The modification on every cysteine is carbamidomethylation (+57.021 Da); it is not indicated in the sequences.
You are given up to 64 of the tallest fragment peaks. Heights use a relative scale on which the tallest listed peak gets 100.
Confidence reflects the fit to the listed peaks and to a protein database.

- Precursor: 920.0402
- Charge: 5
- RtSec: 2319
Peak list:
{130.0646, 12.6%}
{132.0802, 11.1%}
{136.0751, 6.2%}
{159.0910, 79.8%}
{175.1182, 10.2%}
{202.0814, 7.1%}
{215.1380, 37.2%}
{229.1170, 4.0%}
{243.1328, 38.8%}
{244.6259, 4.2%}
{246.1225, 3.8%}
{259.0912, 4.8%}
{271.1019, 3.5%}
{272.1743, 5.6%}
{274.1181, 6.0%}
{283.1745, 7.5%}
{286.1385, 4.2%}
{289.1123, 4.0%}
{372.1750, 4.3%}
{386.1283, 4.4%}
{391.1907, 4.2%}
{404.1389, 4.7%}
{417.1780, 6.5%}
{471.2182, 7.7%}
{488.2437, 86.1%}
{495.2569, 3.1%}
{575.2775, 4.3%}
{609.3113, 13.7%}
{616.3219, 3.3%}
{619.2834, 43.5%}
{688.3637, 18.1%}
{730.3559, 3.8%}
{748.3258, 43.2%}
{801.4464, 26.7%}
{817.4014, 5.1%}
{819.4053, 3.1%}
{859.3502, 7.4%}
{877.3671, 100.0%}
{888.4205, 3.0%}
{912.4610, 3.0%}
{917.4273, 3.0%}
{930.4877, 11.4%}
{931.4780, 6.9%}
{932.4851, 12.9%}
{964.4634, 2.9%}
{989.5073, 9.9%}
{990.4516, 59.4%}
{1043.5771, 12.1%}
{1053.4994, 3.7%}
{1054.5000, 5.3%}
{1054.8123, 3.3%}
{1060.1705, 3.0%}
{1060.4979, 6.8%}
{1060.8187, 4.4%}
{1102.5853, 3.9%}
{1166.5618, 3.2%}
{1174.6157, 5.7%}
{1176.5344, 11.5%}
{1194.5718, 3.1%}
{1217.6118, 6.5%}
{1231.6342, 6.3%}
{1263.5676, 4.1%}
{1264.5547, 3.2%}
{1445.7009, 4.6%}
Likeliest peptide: LEPGKEYLIMGLDGATYDLEGHPQYLLDSNSWIEEMPSER (0.90)
Calculated monoisotopic mass: 4595.1512 Da
Stretches of unproven order: L1-E2, P3-Y7, L12-N30, S38-E39
Fragment annotation: [(136.0751, "immonium Y"), (159.0910, "immonium W"), (175.1182, "y1"), (202.0814, "int. SN"), (215.1380, "a2"), (229.1170, "int. LD"), (243.1328, "b2"), (244.6259, "y4++"), (246.1225, "int. SW-CO"), (259.0912, "int. EE"), (271.1019, "int. SNS-H2O"), (274.1181, "int. SW"), (283.1745, "int. PGK"), (286.1385, "int. GLD"), (289.1123, "int. SNS"), (372.1750, "int. IEE"), (391.1907, "y3"), (404.1389, "int. DSNS"), (417.1780, "int. MGLD"), (471.2182, "y4-NH3"), (488.2437, "y4"), (575.2775, "int. PGKEY"), (616.3219, "b11++"), (619.2834, "y5"), (688.3637, "int. PGKEYL"), (748.3258, "y6"), (817.4014, "b7"), (859.3502, "y7-H2O"), (877.3671, "y7"), (930.4877, "b8"), (990.4516, "y8"), (1043.5771, "b9"), (1174.6157, "b10"), (1176.5344, "y9"), (1231.6342, "b11"), (1263.5676, "y10")]

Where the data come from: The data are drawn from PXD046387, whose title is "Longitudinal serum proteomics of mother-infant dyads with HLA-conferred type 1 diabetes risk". The sample is from Homo sapiens. Recorded for this sample: material: serum; clinical group: HLA-conferred type 1 diabetes risk; time: time of delivery. The proteins underwent trypsin digestion. Tandem mass spectra were obtained on Q Exactive HF by means of HCD fragmentation.